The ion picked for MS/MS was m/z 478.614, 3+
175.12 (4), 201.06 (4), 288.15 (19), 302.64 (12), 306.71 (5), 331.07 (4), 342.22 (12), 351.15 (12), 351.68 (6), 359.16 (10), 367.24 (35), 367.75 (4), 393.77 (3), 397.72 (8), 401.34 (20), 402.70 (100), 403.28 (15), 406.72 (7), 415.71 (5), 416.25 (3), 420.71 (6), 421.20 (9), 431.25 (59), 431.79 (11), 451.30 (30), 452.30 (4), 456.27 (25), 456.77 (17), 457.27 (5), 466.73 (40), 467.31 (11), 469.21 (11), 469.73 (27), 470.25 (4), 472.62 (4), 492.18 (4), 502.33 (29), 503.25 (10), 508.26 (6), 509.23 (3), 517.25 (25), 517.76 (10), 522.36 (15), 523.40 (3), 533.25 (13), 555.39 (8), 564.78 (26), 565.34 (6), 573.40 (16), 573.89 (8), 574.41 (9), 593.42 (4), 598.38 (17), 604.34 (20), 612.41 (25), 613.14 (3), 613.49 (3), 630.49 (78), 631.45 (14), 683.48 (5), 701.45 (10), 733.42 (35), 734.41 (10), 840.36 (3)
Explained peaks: 175.12: y1; 288.15: y2; 401.34: y3; 502.33: y4; 573.40: y5; 701.45: y7; 351.15: y7^2; 415.71: y8^2; 451.30: y9^2; 533.25: b2; 604.34: b3; 733.42: b4; 367.24: b4^2; 402.70: b5^2; 431.25: b6^2; 466.73: b7^2; 517.25: b8^2; 573.89: b9^2; 555.39: y5-18; 612.41: y6-18; 306.71: y6-18^2; 683.48: y7-18; 342.22: y7-18^2; 393.77: b5-18^2; 508.26: b8-18^2; 564.78: b9-18^2; 630.49: b10^2 or y6; 503.25: y4 13C; 734.41: b4 13C
Call: (tmtpro)-EVAEAGATLLR
Reliability: near certain, 99%
PTMs: a TMTpro tag on the N-terminus | Molecular formula: C56[13C]7H109N15[15N]2O20 | Monoisotopic mass: 1432.8210 Da | Bonds covered: 9 of 10 | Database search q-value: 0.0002 | From protein: Beta-glucosidase (KY5_1020c, A0A291Q3E8) | Position in protein: 349-359 | Organism: Streptomyces formicae | Neutral mass: 1432.820 Da | Residues whose order the peaks leave open: E1-V2

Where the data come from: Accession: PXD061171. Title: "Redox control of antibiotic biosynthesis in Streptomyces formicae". Taxonomy: Streptomyces formicae. Sample details: material: whole-cell biomass; medium: SFM agar; time: 5 days growth. Digested with trypsin. Spectra from Orbitrap Eclipse, fragmentation method CID. The fragment scans are low resolution (about ±0.5 m/z).